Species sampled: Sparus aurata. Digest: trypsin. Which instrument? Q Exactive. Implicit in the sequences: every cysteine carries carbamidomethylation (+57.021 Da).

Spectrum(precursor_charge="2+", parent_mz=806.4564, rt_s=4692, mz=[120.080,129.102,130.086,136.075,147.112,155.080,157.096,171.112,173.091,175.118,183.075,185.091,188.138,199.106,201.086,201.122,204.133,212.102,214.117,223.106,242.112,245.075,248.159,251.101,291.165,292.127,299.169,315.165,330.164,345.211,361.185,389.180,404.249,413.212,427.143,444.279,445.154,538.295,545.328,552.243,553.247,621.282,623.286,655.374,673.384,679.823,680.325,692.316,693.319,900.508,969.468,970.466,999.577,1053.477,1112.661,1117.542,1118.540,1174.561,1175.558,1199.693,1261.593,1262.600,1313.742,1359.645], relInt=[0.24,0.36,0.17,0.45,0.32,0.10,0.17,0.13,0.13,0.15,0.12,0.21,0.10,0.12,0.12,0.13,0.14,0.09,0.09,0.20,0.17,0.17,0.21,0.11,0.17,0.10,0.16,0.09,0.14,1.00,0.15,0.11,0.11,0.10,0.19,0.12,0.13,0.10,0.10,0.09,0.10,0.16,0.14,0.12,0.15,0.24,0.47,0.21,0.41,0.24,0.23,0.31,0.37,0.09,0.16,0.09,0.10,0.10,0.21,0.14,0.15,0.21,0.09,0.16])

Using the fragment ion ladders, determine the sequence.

The precursor at m/z 806.4564 with charge 2+ has a neutral mass of 1610.898 Da.

From a start of water plus a proton (19.018), the y ions read from the C-terminal end:
y1 147.112: +128.094 = K
y2 248.159: +101.047 = T
y3 345.211: +97.052 = P
y4 444.279: +99.068 = V
y5 545.328: +101.049 = T
y6 673.384: +128.056 = Q
y8 900.508: +227.124 = a gap consistent with A + R, or L/I + N, or Q + V
y9 999.577: +99.069 = V
y10 1112.661: +113.084 = L/I
y11 1199.693: +87.032 = S
y12 1313.742: +114.049 = N
Spacing between the final y ion and MH+: 298.16 = unidentified residues

b-ion ladder, read starting at the N-terminus, from a single proton (1.007):
b2 171.112: +170.105 = a gap consistent with A + V, or G + L/I
b3 299.169: +128.057 = Q
b4 413.212: +114.043 = N

These steps get as far as {170.105}QNSLV{227.124}QTVPTK, leaving the gaps open. L is written for L/I.

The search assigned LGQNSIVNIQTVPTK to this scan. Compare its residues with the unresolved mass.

Gap 170.105 -> LG (170.106)
Gap 227.124 -> NI (227.127)
The peptide's calculated mass is 1610.899 Da.

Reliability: high, 99%
Assigned peaks: y1 = 147.112; y2 = 248.159; y3 = 345.211; y4 = 444.279; y5 = 545.328; y6 = 673.384; y8 = 900.508; y9 = 999.577; y10 = 1112.661; y11 = 1199.693; y12 = 1313.742; b2 = 171.112; b3 = 299.169; b4 = 413.212; y1-H2O = 129.102; y1-NH3 = 130.086; y6-H2O = 655.374; internal-NSI = 315.165